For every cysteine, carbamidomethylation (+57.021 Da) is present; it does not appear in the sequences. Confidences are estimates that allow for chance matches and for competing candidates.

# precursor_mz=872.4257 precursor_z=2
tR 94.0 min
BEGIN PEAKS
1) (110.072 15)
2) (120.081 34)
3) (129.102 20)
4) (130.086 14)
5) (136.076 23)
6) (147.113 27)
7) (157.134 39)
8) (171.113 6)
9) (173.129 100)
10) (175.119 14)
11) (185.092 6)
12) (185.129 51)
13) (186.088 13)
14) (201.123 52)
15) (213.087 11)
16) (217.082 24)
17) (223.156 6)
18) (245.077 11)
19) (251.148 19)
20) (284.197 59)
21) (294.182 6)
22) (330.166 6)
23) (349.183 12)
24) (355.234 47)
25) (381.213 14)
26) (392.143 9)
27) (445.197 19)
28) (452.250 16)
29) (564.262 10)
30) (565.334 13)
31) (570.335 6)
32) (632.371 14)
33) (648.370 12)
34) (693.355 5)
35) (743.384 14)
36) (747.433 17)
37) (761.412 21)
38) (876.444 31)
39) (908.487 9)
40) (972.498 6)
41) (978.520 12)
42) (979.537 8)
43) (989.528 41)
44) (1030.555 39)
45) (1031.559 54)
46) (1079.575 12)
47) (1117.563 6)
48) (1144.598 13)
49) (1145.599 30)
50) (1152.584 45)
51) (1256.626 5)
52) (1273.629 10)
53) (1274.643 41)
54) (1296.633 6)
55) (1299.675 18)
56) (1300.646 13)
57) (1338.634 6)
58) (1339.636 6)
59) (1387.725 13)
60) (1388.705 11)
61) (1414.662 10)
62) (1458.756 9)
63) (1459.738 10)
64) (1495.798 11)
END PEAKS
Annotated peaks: imm F at 120.081; y1-H2O at 129.102; y1-NH3 at 130.086; imm Y at 136.076; y1 at 147.113; a2 at 173.129; b2 at 201.123; b3 at 330.166; internal EDF at 392.143; b4 at 445.197; y5 at 632.371; y6 at 761.412; y7 at 876.444; y8-NH3 at 972.498; y8 at 989.528; y9 at 1152.584; y10 at 1299.675; y11 at 1414.662
Interpretation: SLEDFYLDEERTVK (99%)
Modifications: none | Theoretical neutral mass: 1742.8363 Da | Precursor error: +0.3 ppm | Explained intensity: 39% | Bonds covered: 9 of 13 | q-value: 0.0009 | Observed mass: 1742.837 Da | Specificity: one end was not made by the enzyme

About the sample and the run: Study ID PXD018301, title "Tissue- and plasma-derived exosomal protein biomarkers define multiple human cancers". Species in the dataset: Homo sapiens and Mus musculus. Recorded for this sample: material: exosomes from cell culture supernatant; extract: sequential ultracentrifugation, tryptic digest. Protein cleavage by trypsin. The peptide ions were fragmented by HCD.